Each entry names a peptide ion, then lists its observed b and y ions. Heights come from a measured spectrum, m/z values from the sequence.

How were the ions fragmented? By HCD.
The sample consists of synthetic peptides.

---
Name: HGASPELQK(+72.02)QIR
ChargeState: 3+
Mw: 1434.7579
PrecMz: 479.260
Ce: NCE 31
mass: [175.119, 195.088, 208.634, 225.608, 266.125, 288.203, 290.130, 308.692, 353.157, 372.722, 416.262, 450.210, 510.759, 542.311, 574.788, 579.252, 616.378, 692.336, 744.436, 820.395, 857.520]
I: [39, 25, 2, 15, 14, 28, 8, 17, 67, 9, 46, 2, 4, 5, 1, 100, 99, 15, 63, 14, 22]
ion: ["y1", "b2", "y3²⁺", "b5²⁺", "b3", "y2", "b6²⁺", "y4²⁺", "b4", "y5²⁺", "y3", "b5", "b9²⁺", "y8²⁺", "b10²⁺", "b6", "y4", "b7", "y5", "b8", "y6"]

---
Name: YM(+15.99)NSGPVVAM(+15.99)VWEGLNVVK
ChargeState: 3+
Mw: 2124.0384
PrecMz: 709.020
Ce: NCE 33
mass: [147.113, 173.128, 246.181, 311.106, 345.250, 425.149, 459.293, 512.181, 569.202, 572.377, 629.398, 666.255, 758.441, 765.324, 864.392, 935.429, 944.520, 1043.588, 1082.464, 1181.533, 1190.624, 1261.661, 1360.729]
I: [26, 18, 26, 17, 8, 7, 20, 7, 22, 6, 61, 5, 55, 49, 17, 14, 100, 42, 7, 3, 10, 9, 2]
ion: ["y1", "y3²⁺", "y2", "b2", "y3", "b3", "y4", "b4", "b5", "y5", "y6", "b6", "y7", "b7", "b8", "b9", "y8", "y9", "b10", "b11", "y10", "y11", "y12"]

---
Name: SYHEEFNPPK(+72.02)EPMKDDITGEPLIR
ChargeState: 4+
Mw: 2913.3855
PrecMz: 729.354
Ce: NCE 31
mass: [175.119, 249.674, 251.103, 259.106, 288.203, 388.162, 393.229, 401.287, 498.340, 517.204, 551.235, 605.317, 627.382, 628.846, 646.247, 670.019, 684.404, 742.893, 763.344, 785.452, 793.315, 807.414, 898.536, 907.358, 907.472, 955.998, 1004.525, 1008.936, 1101.464, 1128.589, 1257.560, 1613.820, 1658.716]
I: [82, 48, 8, 2, 40, 29, 2, 8, 100, 18, 2, 2, 8, 34, 23, 49, 71, 43, 7, 56, 15, 17, 16, 69, 8, 58, 33, 3, 2, 10, 1, 1, 3]
ion: ["y1", "y4²⁺", "b2", "b4²⁺", "y2", "b3", "y7²⁺", "y3", "y4", "b4", "b9²⁺", "y15³⁺", "y5", "y11²⁺", "b5", "y17³⁺", "y6", "y13²⁺", "b19³⁺", "y7", "b6", "y14²⁺", "y8", "b7", "y15²⁺", "y16²⁺", "y17²⁺", "b16²⁺", "b9", "y10", "b21²⁺", "y14", "b13"]

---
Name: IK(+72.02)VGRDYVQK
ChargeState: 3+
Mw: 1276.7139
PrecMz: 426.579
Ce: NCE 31
mass: [147.113, 275.171, 314.207, 371.216, 374.240, 413.276, 433.230, 452.748, 482.764, 537.303, 566.311, 582.822, 652.330, 741.425, 808.431, 865.453, 904.489, 1003.557]
I: [76, 17, 34, 6, 1, 1, 27, 15, 98, 10, 4, 100, 1, 1, 2, 2, 18, 12]
ion: ["y1", "y2", "b2", "b6²⁺", "y3", "b3", "y7²⁺", "b7²⁺", "y8²⁺", "y4", "b9²⁺", "y9²⁺", "y5", "b6", "y6", "y7", "b7", "b8"]

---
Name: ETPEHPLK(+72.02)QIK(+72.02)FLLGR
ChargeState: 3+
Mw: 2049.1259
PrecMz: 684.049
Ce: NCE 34
mass: [175.119, 231.098, 232.140, 345.224, 346.156, 403.250, 458.309, 459.792, 594.252, 605.377, 728.948, 797.477, 804.389, 805.493, 910.525, 918.577, 1004.505, 1046.636, 1132.563, 1245.647, 1246.752, 1359.836, 1456.889]
I: [24, 13, 26, 24, 4, 4, 38, 2, 4, 100, 5, 8, 11, 88, 18, 35, 5, 22, 8, 12, 6, 6, 41]
ion: ["y1", "b2", "y2", "y3", "b6²⁺", "y6²⁺", "y4", "y7²⁺", "b5", "y5", "y11²⁺", "y12²⁺", "b7", "y6", "y14²⁺", "y7", "b8", "y8", "b9", "b10", "y9", "y10", "y11"]

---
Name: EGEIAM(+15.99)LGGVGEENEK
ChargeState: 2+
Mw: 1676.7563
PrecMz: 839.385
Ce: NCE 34
mass: [147.113, 187.071, 276.155, 316.114, 390.198, 429.198, 500.235, 519.241, 647.271, 648.284, 705.305, 760.355, 804.373, 861.395, 918.416, 1031.500, 1178.536, 1249.573, 1362.657]
I: [10, 14, 7, 54, 22, 5, 7, 18, 6, 9, 50, 2, 12, 23, 100, 53, 21, 26, 3]
ion: ["y1", "b2", "y2", "b3", "y3", "b4", "b5", "y4", "b6", "y5", "y6", "b7", "y7", "y8", "y9", "y10", "y11", "y12", "y13"]

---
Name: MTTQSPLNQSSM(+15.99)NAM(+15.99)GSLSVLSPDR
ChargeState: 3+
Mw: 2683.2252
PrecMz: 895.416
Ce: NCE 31
mass: [175.119, 233.095, 334.143, 387.199, 462.202, 474.231, 549.234, 587.315, 646.286, 686.383, 759.371, 773.415, 842.387, 873.413, 886.499, 906.417, 963.438, 973.531, 1001.472, 1030.553, 1068.507, 1088.504, 1112.023, 1175.536, 1176.052, 1177.588, 1322.572, 1362.668, 1683.768]
I: [53, 14, 2, 63, 7, 100, 30, 56, 4, 30, 7, 45, 24, 11, 26, 1, 3, 8, 11, 48, 8, 1, 3, 4, 1, 17, 1, 6, 2]
ion: ["y1", "b2", "b3", "y3", "b4", "y4", "b5", "y5", "b6", "y6", "b7", "y7", "y16²⁺", "b8", "y8", "y17²⁺", "y18²⁺", "y9", "b9", "y10", "y20²⁺", "b10", "y21²⁺", "b11", "y22²⁺", "y11", "b12", "y13", "y16"]